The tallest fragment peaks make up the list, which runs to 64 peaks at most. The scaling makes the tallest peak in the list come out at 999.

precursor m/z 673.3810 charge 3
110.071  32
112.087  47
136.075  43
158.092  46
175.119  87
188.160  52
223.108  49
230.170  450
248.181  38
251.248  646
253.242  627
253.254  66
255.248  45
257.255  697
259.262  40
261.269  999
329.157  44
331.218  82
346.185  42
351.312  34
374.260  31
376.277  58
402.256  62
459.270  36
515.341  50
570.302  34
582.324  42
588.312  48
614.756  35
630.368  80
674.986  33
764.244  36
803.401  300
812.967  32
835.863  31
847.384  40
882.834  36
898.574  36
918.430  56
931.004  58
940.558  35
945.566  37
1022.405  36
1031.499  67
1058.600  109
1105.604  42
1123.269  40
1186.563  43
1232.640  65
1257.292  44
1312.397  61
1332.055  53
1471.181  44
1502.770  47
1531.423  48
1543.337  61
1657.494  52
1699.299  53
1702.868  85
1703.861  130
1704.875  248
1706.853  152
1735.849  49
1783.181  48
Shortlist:
1. [+229.1629]-TALDK[+229.1629]LDNTEINGR	0.99
Formula: C80[13C]8H150N22[15N]2O29
Calculated mass: 2017.1210 Da
Precursor mass error: +0.1 ppm
Intensity explained: 21%
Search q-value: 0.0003
Taxon: Mytilus galloprovincialis
Residues whose order the peaks leave open: K5-L6, N8-T9, N12-G13
What each peak is: intact tag = 230.170, y7 = 803.401, y1 = 175.119, b1 = 331.218, b4 = 630.368, b2 = 402.256, y8 = 918.430, b3 = 515.341, y5 = 588.312, imm. R-NH3 = 112.087, y1-NH3 = 158.092, y3-NH3 = 329.157, y3 = 346.185, y4 = 459.270, y5-H2O = 570.302, a2 = 374.260

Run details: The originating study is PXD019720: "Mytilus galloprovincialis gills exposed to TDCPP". organism=Mytilus galloprovincialis. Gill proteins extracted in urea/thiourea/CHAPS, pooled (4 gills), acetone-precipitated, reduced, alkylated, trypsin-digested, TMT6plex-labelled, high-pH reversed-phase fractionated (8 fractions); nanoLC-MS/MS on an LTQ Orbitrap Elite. Sample conditions: run type: fraction series; material: gills; mixed conditions: control, solvent control (acetone) and TDCPP 10 µg/L at 7 and 28 days; extract: high pH reversed-phase peptide fraction; fraction: fraction 4. enzyme=trypsin. Note that the instrument was LTQ Orbitrap Elite.